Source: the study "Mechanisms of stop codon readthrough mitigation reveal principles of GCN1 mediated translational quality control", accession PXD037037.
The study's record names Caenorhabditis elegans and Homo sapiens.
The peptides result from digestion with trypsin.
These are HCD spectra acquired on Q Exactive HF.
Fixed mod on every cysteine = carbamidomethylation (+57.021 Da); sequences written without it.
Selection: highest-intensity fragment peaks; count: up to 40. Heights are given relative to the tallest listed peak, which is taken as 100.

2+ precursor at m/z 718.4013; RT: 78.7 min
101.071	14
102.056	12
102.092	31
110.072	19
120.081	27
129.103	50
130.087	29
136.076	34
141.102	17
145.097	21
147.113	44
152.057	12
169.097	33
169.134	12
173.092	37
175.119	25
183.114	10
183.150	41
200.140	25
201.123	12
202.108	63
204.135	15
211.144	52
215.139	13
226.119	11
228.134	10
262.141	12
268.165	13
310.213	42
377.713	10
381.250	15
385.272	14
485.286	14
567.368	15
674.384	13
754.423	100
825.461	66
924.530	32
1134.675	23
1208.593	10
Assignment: TAEPLVAPAAPATAR
Match probability: 90%
PTMs: none
Molecular formula: C63H106N18O20
Matched intensity: 38%
Backbone bonds with an ion: 6 of 14
Protein's organism: Caenorhabditis elegans
Order taken from the database: T1-A2, P4-L5, P8-A14
Annotation: 102.06: Imm-E, 145.10: a2, 173.09: b2, 175.12: y1, 268.17: int. VAP, 310.21: int. PLV, 377.71: y8^2, 381.25: int. PLVA, 754.42: y8, 825.46: y9, 924.53: y10, 1134.68: y12